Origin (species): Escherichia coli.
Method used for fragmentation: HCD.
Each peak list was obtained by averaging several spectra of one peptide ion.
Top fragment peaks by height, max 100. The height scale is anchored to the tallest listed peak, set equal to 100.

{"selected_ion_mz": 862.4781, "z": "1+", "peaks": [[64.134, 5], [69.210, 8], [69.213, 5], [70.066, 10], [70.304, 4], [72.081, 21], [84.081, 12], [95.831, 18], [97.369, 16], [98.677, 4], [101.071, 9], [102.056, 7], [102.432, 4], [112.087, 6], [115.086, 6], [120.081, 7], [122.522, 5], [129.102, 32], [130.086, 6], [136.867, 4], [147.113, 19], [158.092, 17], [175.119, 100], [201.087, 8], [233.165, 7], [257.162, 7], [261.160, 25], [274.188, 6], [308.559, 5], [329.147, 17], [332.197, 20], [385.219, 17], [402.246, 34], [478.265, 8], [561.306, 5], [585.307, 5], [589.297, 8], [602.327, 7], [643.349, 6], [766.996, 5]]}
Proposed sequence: LFAEQVR
Chance of being right: 99%
Other possibilities: nothing close
Elemental formula: C39H63N11O11; Monoisotopic mass: 861.4709 Da; Matched intensity: 56%; Bond coverage: 5 of 6; From protein: Pyruvate dehydrogenase E1 component (aceE, P0AFG8); Taxon: Escherichia coli; Stretches of unproven order: L1-F2
Assignments: {"175.119": "y1", "274.188": "y2", "402.246": "y3", "602.327": "y5", "261.160": "b2", "332.197": "b3", "589.297": "b5", "233.165": "a2", "561.306": "a5", "201.087": "internal-AE", "329.147": "internal-AEQ", "72.081": "immonium V", "101.071": "immonium Q", "102.056": "immonium E", "112.087": "immonium R-NH3", "120.081": "immonium F"}